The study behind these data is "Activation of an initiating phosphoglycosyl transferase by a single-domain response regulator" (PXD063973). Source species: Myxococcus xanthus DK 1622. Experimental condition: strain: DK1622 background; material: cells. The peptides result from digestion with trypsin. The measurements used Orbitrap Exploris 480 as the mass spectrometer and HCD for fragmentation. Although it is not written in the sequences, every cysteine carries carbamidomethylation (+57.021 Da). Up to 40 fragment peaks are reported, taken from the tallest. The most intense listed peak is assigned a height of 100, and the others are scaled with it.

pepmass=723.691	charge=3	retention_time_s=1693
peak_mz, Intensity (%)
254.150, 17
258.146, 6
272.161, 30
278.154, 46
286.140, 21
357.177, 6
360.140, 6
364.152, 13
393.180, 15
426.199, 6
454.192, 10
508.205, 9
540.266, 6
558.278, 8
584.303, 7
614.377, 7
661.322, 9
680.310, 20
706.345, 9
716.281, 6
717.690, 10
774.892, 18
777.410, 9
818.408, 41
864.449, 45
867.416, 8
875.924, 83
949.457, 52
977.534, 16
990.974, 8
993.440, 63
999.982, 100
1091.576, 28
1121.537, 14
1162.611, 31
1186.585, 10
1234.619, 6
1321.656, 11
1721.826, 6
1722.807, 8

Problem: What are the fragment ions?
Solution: {"y2": 278.154, "y3": 393.180, "y6": 680.310, "y9": 993.440, "y10": 1121.537, "y11": 1234.619, "y12": 1321.656, "y15(2+)": 774.892, "y16(2+)": 818.408, "y17(2+)": 875.924, "y18(2+)": 949.457, "y19(2+)": 999.982, "b3": 272.161, "y17-NH3(2+)": 867.416, "y19-H2O(2+)": 990.974, "b3-H2O": 254.150, "parent-H2O(3+)": 717.690, "int GLS": 258.146, "int TFD": 364.152}

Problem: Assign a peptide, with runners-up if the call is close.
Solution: AVTFDSGGLSLKPTDGMVDMK 99%
Likely also present: DGIANLSDAYALPK (2+), giving b3 286.140, b4 357.177, b6 584.303, y7 777.410, y8 864.449, y9 977.534, y10 1091.576, y11 1162.611